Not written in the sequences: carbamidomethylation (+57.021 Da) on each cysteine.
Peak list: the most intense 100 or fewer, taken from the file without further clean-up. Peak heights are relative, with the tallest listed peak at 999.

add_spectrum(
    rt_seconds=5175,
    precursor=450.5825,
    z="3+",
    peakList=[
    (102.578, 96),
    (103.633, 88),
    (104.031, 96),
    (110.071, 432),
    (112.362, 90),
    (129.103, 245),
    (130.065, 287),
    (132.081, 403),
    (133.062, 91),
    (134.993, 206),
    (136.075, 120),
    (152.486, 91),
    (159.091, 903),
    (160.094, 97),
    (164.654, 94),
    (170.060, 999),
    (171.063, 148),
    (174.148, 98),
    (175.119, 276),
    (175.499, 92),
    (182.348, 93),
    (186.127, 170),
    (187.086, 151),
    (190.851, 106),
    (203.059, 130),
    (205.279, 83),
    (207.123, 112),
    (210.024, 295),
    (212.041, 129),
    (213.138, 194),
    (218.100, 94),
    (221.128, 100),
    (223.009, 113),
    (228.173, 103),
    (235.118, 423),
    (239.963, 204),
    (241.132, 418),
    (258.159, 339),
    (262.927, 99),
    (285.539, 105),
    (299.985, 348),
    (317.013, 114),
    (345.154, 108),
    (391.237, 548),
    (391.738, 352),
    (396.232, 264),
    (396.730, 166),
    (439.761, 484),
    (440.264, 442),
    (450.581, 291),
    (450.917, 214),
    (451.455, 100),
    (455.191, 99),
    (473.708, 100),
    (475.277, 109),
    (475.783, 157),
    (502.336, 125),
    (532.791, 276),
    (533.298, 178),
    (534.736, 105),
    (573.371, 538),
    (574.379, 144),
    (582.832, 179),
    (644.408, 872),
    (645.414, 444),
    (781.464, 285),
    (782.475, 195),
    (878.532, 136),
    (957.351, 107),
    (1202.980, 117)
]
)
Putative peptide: WVDAPHAATILR - 99%
Modifications: none | Precursor error: +0.4 ppm | Share of listed intensity explained: 50% | Bonds covered: 8 of 11 | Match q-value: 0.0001 | Measured neutral mass: 1348.726 Da | Order not fixed by the main ion series: W1-V2, T9-L11
Assigned peaks: 110.07 is H immonium | 159.09 is W immonium | 160.09 is W immonium iso1 | 175.12 is y1 | 207.12 is PH-CO internal | 235.12 is PH internal | 258.16 is a2 | 391.24 is y7++ | 391.74 is y7++ iso1 | 439.76 is y8++ | 440.26 is y8++ iso1 | 450.58 is parent+++ | 450.92 is parent+++ iso1 | 475.28 is y9++ | 502.34 is y4 | 532.79 is y10++ | 533.30 is y10++ iso1 | 573.37 is y5 | 574.38 is y5 iso1 | 644.41 is y6 | 645.41 is y6 iso1 | 781.46 is y7 | 878.53 is y8

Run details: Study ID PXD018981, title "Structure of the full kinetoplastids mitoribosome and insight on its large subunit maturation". The study's record names Leishmania tarentolae and Trypanosoma cruzi cruzi. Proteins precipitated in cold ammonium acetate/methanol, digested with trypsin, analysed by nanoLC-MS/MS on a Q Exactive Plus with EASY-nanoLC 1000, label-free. The protease used was trypsin.